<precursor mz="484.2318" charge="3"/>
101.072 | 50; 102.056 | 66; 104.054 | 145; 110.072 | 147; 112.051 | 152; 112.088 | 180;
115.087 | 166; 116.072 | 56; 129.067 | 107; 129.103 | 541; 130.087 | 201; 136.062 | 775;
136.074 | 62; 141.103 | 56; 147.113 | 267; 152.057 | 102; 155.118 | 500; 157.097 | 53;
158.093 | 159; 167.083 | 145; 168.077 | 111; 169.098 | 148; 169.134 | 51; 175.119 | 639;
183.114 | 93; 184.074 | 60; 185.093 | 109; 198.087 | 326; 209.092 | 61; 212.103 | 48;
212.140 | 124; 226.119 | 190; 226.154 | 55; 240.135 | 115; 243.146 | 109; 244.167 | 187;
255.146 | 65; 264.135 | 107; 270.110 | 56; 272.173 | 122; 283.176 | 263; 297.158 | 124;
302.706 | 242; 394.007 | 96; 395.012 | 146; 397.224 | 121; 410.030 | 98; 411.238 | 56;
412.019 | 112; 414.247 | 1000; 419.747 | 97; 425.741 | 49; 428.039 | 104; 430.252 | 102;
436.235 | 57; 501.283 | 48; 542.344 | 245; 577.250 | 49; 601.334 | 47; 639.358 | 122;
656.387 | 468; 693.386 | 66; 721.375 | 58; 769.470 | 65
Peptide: none found

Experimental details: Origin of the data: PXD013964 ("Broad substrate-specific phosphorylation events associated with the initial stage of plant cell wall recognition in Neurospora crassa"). The material is from Neurospora crassa. Conditions of this sample: strain: FGSC 2489; genotype: wild type; medium: Vogel's salts, pre-grown on 2% sucrose; treatment: glucomannodextrins; dose: 2 mM; time: 2 minute; extract: IMAC phosphopeptide enrichment. Spectra from Q Exactive.